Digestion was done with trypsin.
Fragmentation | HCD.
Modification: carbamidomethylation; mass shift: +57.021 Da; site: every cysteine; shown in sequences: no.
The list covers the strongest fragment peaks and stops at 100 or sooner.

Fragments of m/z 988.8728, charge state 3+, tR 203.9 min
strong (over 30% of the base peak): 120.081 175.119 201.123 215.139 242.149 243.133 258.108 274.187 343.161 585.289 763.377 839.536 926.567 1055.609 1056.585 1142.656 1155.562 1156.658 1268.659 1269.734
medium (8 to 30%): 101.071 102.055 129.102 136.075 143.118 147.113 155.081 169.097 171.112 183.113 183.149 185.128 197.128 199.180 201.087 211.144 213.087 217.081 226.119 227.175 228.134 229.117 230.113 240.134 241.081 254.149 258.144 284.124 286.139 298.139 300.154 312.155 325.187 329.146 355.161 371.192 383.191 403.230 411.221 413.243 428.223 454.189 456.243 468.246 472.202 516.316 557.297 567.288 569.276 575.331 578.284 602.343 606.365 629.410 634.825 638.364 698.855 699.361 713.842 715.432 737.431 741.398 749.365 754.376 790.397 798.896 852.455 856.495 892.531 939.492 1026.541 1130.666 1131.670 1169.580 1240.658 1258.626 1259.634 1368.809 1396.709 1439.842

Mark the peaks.
y1 175.119
y2 274.187
y3 403.230
y4 516.316
y7 839.536
y8 926.567
y9 1055.609
y10 1156.658
y11 1269.734
y12 1368.809
y13 1439.842
b4 428.223
b6 638.364
b7 737.431
b8 852.455
b9 939.492
b11 1155.562
b11 2+ 578.284
b12 1268.659
b12 2+ 634.825
b13 1396.709
b13 2+ 698.855
b14 2+ 763.377
b15 2+ 798.896
b11-H2O 2+ 569.276
b14-H2O 2+ 754.376
a12 1240.658
int AV-CO 143.118
int AV 171.112
int PL-CO 183.149
int LT-H2O 197.128
int LL-CO 199.180
int EA 201.087
int EV-CO 201.123
int PL 211.144
int LT 215.139
int SE 217.081
int LL 227.175
int EV 229.117
int QE-CO 230.113
int LQ 242.149
int EL 243.133
int QE 258.108
int EAV 300.154
int QEA 329.146
int ELQ 371.192
int EAVL 413.243
imm. Q 101.071
imm. E 102.055
b13 2+ M+1 699.361

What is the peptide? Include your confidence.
{"VN[Deamidated]GRPLVDSSELQEAVLTESPLLLEVR": "99%"}

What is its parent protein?
Serine protease HTRA3 (HTRA3, P83110), residues 411 to 437.

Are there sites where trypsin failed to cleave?
None.

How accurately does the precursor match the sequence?
Against the calculated m/z of 988.8678, the error is +5.1 ppm.

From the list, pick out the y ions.
y1, y2, y3, y4, y7, y8, y9, y10, y11, y12 and y13.